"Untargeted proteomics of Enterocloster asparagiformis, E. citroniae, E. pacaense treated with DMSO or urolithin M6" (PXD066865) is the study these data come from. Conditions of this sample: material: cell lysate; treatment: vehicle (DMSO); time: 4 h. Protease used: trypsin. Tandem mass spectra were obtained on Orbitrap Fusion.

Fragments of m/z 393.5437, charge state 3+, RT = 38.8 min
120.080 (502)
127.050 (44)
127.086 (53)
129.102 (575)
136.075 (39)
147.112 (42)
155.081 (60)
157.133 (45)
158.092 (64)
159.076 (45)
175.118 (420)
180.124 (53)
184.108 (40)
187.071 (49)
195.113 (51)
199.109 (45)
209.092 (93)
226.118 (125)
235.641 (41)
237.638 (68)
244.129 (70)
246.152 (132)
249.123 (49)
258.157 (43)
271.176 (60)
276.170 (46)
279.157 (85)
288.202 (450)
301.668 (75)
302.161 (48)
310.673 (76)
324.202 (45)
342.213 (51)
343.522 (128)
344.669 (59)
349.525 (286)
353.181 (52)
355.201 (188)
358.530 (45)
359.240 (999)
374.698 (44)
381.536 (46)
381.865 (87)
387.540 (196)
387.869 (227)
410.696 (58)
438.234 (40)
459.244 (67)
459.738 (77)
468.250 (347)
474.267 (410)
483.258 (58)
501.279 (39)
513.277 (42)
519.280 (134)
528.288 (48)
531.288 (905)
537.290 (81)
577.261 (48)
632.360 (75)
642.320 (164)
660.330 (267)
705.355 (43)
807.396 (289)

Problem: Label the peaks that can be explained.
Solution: y(1) (175.118), y(2) (288.202), y(3) (359.240), y(3)^2+ (180.124), y(4) (474.267), y(4)^2+ (237.638), y(5) (531.288), y(6) (660.330), y(7) (807.396), y(8)^2+ (468.250), b(2) (244.129), b(6) (705.355), b(6)^2+ (353.181), b(7)^2+ (410.696), y(1)-17 (158.092), y(2)-17 (271.176), y(3)-17 (342.213), y(5)-18 (513.277), y(6)-18 (642.320), y(8)-18^2+ (459.244), y(8)-17^2+ (459.738), b(2)-18 (226.118), b(3)-17 (355.201), b(4)-18 (501.279), b(6)-17^2+ (344.669), parent-18^3+ (387.540), parent-17^3+ (387.869), int. EG-28 (159.076), int. EG (187.071), int. KF (276.170), F immonium (120.080)

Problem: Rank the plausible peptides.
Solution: DKKFEGDALR
Certainty: 95%

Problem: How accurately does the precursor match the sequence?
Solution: That is an error of +0.1 ppm, since the calculated m/z is 393.5437.